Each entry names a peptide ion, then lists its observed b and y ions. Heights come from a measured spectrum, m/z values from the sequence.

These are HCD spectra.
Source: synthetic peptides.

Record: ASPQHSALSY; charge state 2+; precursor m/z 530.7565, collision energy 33
989.469 1 y(9)+
902.437 10 y(8)+
879.432 5 b(9)+
805.384 1 y(7)+
792.400 12 b(8)+
679.316 12 b(7)+
677.325 4 y(6)+
608.279 8 b(6)+
540.266 1 y(5)+
521.247 22 b(5)+
495.238 1 y(9)++
451.722 14 y(8)++
440.220 1 b(9)++
396.704 2 b(8)++
384.188 1 b(4)+
382.197 2 y(3)+
340.162 2 b(7)++
304.643 1 b(6)++
269.113 94 y(2)+
261.127 6 b(5)++
256.129 1 b(3)+
182.081 100 y(1)+
159.076 25 b(2)+

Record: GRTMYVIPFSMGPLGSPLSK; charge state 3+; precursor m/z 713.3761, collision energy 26
1340.649 8 b(12)+
1317.687 17 y(13)+
1283.628 6 b(11)+
1220.634 6 y(12)+
1152.587 9 b(10)+
1073.566 16 y(11)+
1065.555 7 b(9)+
986.534 11 y(10)+
855.493 52 y(9)+
846.955 1 y(16)++
821.434 100 b(7)+
798.472 52 y(8)+
719.354 2 b(13)++
715.889 3 y(14)++
708.350 41 b(6)+
701.419 6 y(7)+
670.828 7 b(12)++
659.347 55 y(13)++
642.317 3 b(11)++
609.281 5 b(5)+
588.335 22 y(6)+
576.797 6 b(10)++
537.287 3 y(11)++
533.281 2 b(9)++
531.314 5 y(5)+
493.771 4 y(10)++
459.747 9 b(8)++
444.282 13 y(4)+
428.250 10 y(9)++
411.221 4 b(7)++
399.740 34 y(8)++
354.679 4 b(6)++
234.145 4 y(2)+
147.113 3 y(1)+

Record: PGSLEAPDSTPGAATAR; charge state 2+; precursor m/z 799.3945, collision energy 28
1356.675 3 y(14)+
1243.591 13 y(13)+
1114.549 31 y(12)+
1043.512 100 y(11)+
955.437 4 b(10)+
946.459 5 y(10)+
831.432 16 y(9)+
767.357 6 b(8)+
744.400 4 y(8)+
643.352 19 y(7)+
555.277 36 b(6)+
522.259 3 y(11)++
484.240 21 b(5)+
418.241 4 y(4)+
355.198 11 b(4)+
242.114 15 b(3)+
175.119 4 y(1)+
155.081 5 b(2)+

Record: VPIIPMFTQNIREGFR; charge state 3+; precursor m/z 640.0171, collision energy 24
909.988 8 y(15)++
861.461 19 y(14)++
804.919 16 y(13)++
748.377 100 y(12)++
699.851 2 y(11)++
634.331 3 y(10)++
560.797 1 y(9)++
423.297 13 b(4)+
310.213 10 b(3)+
197.128 6 b(2)+
175.119 1 y(1)+

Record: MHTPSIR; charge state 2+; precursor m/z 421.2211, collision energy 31
710.394 17 y(6)+
573.336 84 y(5)+
472.288 79 y(4)+
375.235 2 y(3)+
370.154 16 b(3)+
355.701 21 y(6)++
288.203 1 y(2)+
269.107 100 b(2)+
236.648 3 y(4)++
175.119 11 y(1)+

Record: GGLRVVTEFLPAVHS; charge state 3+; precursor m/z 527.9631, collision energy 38
1072.615 5 b(10)+
959.531 49 b(9)+
812.462 100 b(8)+
683.420 9 b(7)+
623.351 7 y(6)+
582.372 16 b(6)+
510.267 86 y(5)+
483.304 7 b(5)+
480.269 2 b(9)++
413.214 12 y(4)+
406.735 3 b(8)++
384.235 12 b(4)+
342.214 3 b(7)++
342.177 16 y(3)+
255.637 33 y(5)++
243.109 84 y(2)+
242.156 1 b(5)++
228.134 1 b(3)+
106.050 3 y(1)+

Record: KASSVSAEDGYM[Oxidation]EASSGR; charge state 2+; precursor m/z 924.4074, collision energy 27
1719.713 14 y(17)+
1648.676 25 y(16)+
1474.611 19 y(14)+
1375.543 100 y(13)+
1371.573 10 b(13)+
1288.511 27 y(12)+
1217.474 34 y(11)+
1095.495 9 b(11)+
1088.431 43 y(10)+
973.404 74 y(9)+
916.383 10 y(8)+
875.411 64 b(9)+
760.384 19 b(8)+
753.320 14 y(7)+
631.341 18 b(7)+
606.284 12 y(6)+
560.304 21 b(6)+
477.242 16 y(5)+
473.272 39 b(5)+
406.204 15 y(4)+
287.171 12 b(3)+

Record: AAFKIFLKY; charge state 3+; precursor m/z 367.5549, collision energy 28
958.576 4 y(7)+
811.508 53 y(6)+
683.413 100 y(5)+
678.397 4 b(6)+
570.329 68 y(4)+
531.329 12 b(5)+
515.310 75 y(8)++
479.792 90 y(7)++
460.292 24 b(8)++
423.260 38 y(3)+
418.245 4 b(4)+
406.257 56 y(6)++
310.176 93 y(2)+
290.150 2 b(3)+
285.668 4 y(4)++
182.081 58 y(1)+
143.081 50 b(2)+

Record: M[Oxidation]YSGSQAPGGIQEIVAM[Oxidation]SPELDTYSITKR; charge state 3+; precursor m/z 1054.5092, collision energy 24
1726.868 5 y(15)+
1627.800 8 y(14)+
1556.762 4 y(13)+
1534.721 4 b(15)+
1435.652 4 b(14)+
1426.211 11 y(27)++
1409.727 11 y(12)+
1382.695 10 y(26)++
1354.184 11 y(25)++
1322.695 18 y(11)+
1310.668 6 y(24)++
1246.639 28 y(23)++
1211.120 100 y(22)++
1096.600 4 y(9)+
1049.030 8 y(18)++
983.516 5 y(8)+
868.489 12 y(7)+
863.938 8 y(15)++
814.403 14 y(14)++
778.885 9 y(13)++
741.287 51 b(7)+
705.367 5 y(12)++
670.250 21 b(6)+
661.851 15 y(11)++
604.378 6 y(5)+
542.192 7 b(5)+
517.346 5 y(4)+
434.748 4 y(7)++
404.262 6 y(3)+
398.138 19 b(3)+
311.106 39 b(2)+
175.119 8 y(1)+

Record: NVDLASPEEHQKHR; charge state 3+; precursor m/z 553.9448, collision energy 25
1060.528 1 y(8)+
834.433 1 y(6)+
773.392 1 y(13)++
723.858 100 y(12)++
705.390 1 y(5)+
666.344 14 y(11)++
609.802 21 y(10)++
600.299 1 b(6)+
574.284 13 y(9)++
568.331 1 y(4)+
530.768 6 y(8)++
513.267 1 b(5)+
442.230 2 b(4)+
440.273 1 y(3)+
417.720 1 y(6)++
329.146 6 b(3)+
312.178 1 y(2)+
214.119 14 b(2)+
175.119 1 y(1)+

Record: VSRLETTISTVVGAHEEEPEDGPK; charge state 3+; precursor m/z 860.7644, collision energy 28
1414.790 34 b(14)+
1393.623 31 y(13)+
1294.555 17 y(12)+
1286.731 27 b(12)+
1187.663 19 b(11)+
1169.064 20 b(22)++
1166.496 27 y(10)+
1140.553 61 b(21)++
1088.595 22 b(10)+
1083.040 17 b(20)++
1029.437 31 y(9)+
998.479 18 y(19)++
969.992 51 b(18)++
947.955 13 y(18)++
905.471 27 b(17)++
900.515 14 b(8)+
900.395 25 y(8)+
840.949 27 b(16)++
797.373 23 y(15)++
776.428 18 b(15)++
746.849 13 y(14)++
697.315 26 y(13)++
647.781 43 y(12)++
642.309 48 y(6)+
619.270 15 y(11)++
585.336 33 b(5)+
583.752 60 y(10)++
450.761 13 b(8)++
416.214 18 y(4)+
301.187 100 y(3)+
244.166 28 y(2)+
187.108 12 b(2)+
147.113 24 y(1)+

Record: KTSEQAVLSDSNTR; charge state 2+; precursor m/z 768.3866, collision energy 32
1407.671 50 y(13)+
1306.623 60 y(12)+
1219.591 11 y(11)+
1090.549 52 y(10)+
1059.532 12 b(10)+
962.490 73 y(9)+
891.453 68 y(8)+
857.473 14 b(8)+
792.385 100 y(7)+
744.389 24 b(7)+
679.301 59 y(6)+
645.320 11 b(6)+
592.269 11 y(5)+
574.283 12 b(5)+
477.242 52 y(4)+
446.230 9 y(8)++
446.225 9 b(4)+
230.150 14 b(2)+
175.119 11 y(1)+

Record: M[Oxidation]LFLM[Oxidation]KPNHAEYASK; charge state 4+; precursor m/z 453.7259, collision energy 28
1016.480 10 y(9)+
1007.505 3 b(8)+
919.427 4 y(8)+
805.384 9 y(7)+
789.876 2 b(13)++
776.385 9 y(13)++
754.357 3 b(12)++
702.851 34 y(12)++
672.826 6 b(11)++
668.325 33 y(6)+
668.315 33 b(5)+
646.309 39 y(11)++
597.288 46 y(5)+
572.791 37 y(10)++
572.786 37 b(9)++
555.620 19 y(14)+++
517.926 93 y(13)+++
508.743 100 y(9)++
504.256 12 b(8)++
468.903 78 y(12)+++
468.245 53 y(4)+
460.217 7 y(8)++
448.886 2 b(11)+++
431.208 32 y(11)+++
408.195 18 b(3)+
403.196 9 y(7)++
382.196 8 y(10)+++
382.193 8 b(9)+++
339.498 8 y(9)+++
334.666 6 y(6)++
305.182 24 y(3)+
261.127 20 b(2)+
234.626 5 y(4)++
234.145 29 y(2)+
147.113 20 y(1)+